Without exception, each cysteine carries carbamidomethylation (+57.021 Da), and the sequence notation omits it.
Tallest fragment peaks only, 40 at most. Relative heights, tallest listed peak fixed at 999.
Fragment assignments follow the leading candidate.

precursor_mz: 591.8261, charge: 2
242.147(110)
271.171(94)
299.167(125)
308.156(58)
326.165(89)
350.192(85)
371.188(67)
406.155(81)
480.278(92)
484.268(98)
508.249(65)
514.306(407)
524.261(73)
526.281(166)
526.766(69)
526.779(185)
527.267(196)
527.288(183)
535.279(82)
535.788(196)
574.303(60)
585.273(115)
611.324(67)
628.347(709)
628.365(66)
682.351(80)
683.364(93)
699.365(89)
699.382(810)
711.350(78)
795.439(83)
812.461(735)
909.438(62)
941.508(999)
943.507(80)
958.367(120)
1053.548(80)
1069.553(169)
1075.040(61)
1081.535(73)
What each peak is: b2 (242.15), int(LAN) (299.17), y6²⁺ (350.19), b3 (371.19), b4 (484.27), y4 (514.31), y9-H2O²⁺ (526.28), y9-NH3²⁺ (526.78), y9²⁺ (535.28), y5-NH3 (611.32), y5 (628.35), y6-NH3 (682.35), y6 (699.38), y7-NH3 (795.44), y7 (812.46), y8 (941.51), y9 (1069.55)
Likeliest peptide: IQELANPNKR, confident, 99%
Elemental formula: C50H87N17O16
Monoisotopic mass: 1181.6517 Da
Precursor mass error: -11.8 ppm
Cleavages seen: 6 of 9
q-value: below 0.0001
Order not shown by the fragments: P7-R10

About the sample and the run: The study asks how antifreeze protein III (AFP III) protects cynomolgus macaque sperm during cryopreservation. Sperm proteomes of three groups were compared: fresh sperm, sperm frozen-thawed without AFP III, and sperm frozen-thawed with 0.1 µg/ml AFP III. Conditions of this sample: organism: Macaca fascicularis; material: sperm. The digestion used trypsin. The mass spectrometer was timsTOF Pro.